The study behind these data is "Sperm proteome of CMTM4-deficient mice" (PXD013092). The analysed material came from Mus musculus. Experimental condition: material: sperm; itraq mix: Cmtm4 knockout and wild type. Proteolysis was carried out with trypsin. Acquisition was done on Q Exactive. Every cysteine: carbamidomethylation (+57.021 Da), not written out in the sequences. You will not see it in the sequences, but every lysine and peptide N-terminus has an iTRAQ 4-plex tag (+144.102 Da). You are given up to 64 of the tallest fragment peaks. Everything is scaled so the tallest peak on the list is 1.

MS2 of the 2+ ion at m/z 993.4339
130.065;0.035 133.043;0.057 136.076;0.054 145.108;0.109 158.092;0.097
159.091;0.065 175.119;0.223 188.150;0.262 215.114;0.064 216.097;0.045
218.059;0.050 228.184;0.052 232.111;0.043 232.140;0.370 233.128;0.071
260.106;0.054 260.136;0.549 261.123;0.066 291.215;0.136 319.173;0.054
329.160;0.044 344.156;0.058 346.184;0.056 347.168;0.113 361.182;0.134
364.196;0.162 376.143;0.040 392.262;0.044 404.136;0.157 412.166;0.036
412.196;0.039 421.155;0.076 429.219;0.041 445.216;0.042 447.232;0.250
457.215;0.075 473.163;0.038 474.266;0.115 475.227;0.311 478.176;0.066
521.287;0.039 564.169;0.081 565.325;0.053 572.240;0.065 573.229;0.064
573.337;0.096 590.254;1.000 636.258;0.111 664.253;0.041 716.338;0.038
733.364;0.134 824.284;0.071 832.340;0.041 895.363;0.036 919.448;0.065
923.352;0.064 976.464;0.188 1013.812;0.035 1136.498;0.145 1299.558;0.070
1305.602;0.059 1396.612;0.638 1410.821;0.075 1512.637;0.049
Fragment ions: 175.12 [y1], 232.14 [y2], 361.18 [y3], 474.27 [y4], 573.34 [y5], 733.36 [y6], 919.45 [y7], 976.46 [y8], 1136.50 [y9], 1299.56 [y10], 1396.61 [y11], 260.14 [b1], 347.17 [b2], 475.23 [b3], 590.25 [b4], 158.09 [y1-17], 215.11 [y2-17], 344.16 [y3-17], 716.34 [y6-17], 329.16 [b2-18], 457.22 [b3-18], 572.24 [b4-18], 573.23 [b4-17], 319.17 [a2], 447.23 [a3], 216.10 [internal SQ], 218.06 [internal CG], 232.11 [internal CV-28], 233.13 [internal PY-28], 260.11 [internal CV], 261.12 [internal PY], 404.14 [internal CGW], 421.16 [internal PYC], 478.18 [internal PYCG], 564.17 [internal CGWC], 664.25 [internal PYCGW], 824.28 [internal PYCGWC], 133.04 [Imm-C(cam)], 136.08 [Imm-Y], 159.09 [Imm-W], 145.11 [whole tag]
Best match: DSQDPYCGWCVIEGR
ID confidence: confident
Other possibilities: n/a
PTMs: only the fixed ones; Molecular formula: C81[13C]3H124N23[15N]O28S2; Calculated monoisotopic mass: 1984.8529 Da; Precursor error: +0.2 ppm; Bond coverage: 14 of 14